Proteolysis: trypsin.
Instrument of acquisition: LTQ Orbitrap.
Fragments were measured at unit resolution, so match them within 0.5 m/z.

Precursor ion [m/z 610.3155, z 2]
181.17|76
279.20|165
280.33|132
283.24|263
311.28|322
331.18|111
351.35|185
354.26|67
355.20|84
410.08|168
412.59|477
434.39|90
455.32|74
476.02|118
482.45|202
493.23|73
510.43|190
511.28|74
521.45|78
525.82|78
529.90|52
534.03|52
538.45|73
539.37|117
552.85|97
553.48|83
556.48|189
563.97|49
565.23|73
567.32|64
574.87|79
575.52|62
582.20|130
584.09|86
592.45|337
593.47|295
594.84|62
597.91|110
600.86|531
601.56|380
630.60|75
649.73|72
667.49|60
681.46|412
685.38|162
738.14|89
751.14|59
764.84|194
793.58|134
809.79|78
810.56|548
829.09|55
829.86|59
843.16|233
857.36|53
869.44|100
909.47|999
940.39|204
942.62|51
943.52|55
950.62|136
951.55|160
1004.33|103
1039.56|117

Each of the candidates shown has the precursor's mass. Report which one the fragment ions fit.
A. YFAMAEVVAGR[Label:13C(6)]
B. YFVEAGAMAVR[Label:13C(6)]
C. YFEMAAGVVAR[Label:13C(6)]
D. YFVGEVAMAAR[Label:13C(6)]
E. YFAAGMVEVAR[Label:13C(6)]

B. Series b and y, matched ions: 7 for A, 17 for B, 8 for C, 7 for D and 9 for E.

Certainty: 99%
Assigned peaks:
mz,ion
909.47,y9
810.56,y8
600.86,precursor-H2O++
681.46,y7
592.45,b5-H2O or y6-H2O
311.28,b2
283.24,a2
940.39,b9
482.45,y4
351.35,y3
280.33,y2
1039.56,b10
539.37,b4
869.44,b8
553.48,y5
521.45,b4-H2O
181.17,y1
455.32,y9++
667.49,b6